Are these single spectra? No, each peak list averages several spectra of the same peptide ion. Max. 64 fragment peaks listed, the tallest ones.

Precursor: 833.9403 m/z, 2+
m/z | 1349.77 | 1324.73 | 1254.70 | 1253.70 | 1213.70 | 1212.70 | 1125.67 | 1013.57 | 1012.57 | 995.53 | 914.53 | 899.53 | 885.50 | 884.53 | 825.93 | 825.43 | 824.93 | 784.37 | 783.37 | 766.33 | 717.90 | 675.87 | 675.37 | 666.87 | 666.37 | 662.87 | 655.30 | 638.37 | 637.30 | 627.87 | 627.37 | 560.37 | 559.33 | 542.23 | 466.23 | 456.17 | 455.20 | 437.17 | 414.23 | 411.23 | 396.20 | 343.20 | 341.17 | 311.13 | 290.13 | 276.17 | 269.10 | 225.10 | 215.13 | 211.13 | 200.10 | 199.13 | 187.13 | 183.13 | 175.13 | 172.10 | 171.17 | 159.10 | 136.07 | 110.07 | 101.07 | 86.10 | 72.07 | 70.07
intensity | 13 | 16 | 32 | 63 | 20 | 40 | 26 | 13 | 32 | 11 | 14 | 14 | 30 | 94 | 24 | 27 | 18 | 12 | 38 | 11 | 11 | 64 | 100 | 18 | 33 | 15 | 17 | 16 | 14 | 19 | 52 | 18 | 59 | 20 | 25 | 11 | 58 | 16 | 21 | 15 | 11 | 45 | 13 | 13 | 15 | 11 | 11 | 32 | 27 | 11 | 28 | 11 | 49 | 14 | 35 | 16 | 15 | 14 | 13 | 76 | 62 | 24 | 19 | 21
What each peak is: 70.07 -> immonium P, 86.10 -> immonium L/I, 110.07 -> immonium H, 175.13 -> y1, 276.17 -> y2, 290.13 -> a2, 437.17 -> b3-H2O, 455.20 -> b3, 456.17 -> b3 isotope, 542.23 -> b4, 559.33 -> y5, 560.37 -> y5 isotope, 637.30 -> b5-H2O, 655.30 -> b5, 675.37 -> y12(2+), 766.33 -> b6-NH3, 783.37 -> b6, 784.37 -> b6 isotope, 824.93 -> p-H2O(2+), 884.53 -> y8, 885.50 -> y8 isotope, 995.53 -> y9-NH3, 1012.57 -> y9, 1013.57 -> y9 isotope, 1125.67 -> y10, 1212.70 -> y11, 1213.70 -> y11 isotope, 1349.77 -> y12
Interpretation: WMHSLQPLDGLITR 99%
Chemical formula: C75H119N21O20S
Bonds covered: 8 of 13
From protein: Sodium-dependent phosphate transport protein 2A (Slc34a1, Q06496)
Protein positions: 580-593
Residues the ladder does not order: W1-M2, P7-D9, G10-I12

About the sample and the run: Organism(s): Rattus norvegicus. Fragmentation mode: CID. The fragment scans are low resolution (about ±0.5 m/z).